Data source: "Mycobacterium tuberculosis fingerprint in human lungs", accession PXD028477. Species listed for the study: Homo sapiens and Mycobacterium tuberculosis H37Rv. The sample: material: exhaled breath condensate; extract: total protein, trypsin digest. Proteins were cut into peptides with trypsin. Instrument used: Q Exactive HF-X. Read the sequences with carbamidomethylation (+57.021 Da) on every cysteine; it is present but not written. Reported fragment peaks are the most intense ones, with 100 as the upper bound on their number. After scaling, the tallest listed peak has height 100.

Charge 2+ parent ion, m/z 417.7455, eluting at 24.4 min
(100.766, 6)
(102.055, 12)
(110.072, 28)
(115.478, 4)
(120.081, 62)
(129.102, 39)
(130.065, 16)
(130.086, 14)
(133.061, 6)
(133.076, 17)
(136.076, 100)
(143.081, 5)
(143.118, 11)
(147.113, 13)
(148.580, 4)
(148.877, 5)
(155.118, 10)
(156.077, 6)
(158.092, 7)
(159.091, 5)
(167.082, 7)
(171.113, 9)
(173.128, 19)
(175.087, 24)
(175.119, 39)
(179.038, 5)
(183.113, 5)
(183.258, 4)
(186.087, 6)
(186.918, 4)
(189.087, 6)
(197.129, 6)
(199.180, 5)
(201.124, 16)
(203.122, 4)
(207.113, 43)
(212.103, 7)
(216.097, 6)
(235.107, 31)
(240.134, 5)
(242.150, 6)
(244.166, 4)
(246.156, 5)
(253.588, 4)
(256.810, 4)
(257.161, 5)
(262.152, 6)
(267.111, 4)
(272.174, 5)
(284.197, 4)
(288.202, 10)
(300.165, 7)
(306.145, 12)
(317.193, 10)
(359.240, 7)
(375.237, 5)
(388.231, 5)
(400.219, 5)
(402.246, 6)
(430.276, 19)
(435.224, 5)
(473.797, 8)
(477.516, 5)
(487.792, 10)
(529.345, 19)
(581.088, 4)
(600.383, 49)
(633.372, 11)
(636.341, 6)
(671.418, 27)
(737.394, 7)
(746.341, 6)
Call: YAAVLAAR
Chance of being right: 99%
Alternative assignments: -
Chemical formula: C38H63N11O10
Calculated mass: 833.4759 Da
Matched intensity: 44%
From protein: Medium/long-chain-fatty-acid--CoA ligase FadD6 (fadD6, O05307)
Peak labels: 175.119 (y1) | 246.156 (y2) | 317.193 (y3) | 430.276 (y4) | 529.345 (y5) | 600.383 (y6) | 671.418 (y7) | 235.107 (b2) | 306.145 (b3) | 158.092 (y1-NH3) | 300.165 (y3-NH3) | 207.113 (a2) | 143.081 (internal-AA) | 143.118 (internal-AV-CO) | 171.113 (internal-AV) | 242.150 (internal-AAV) | 284.197 (internal-AVL) | 136.076 (Imm-Y)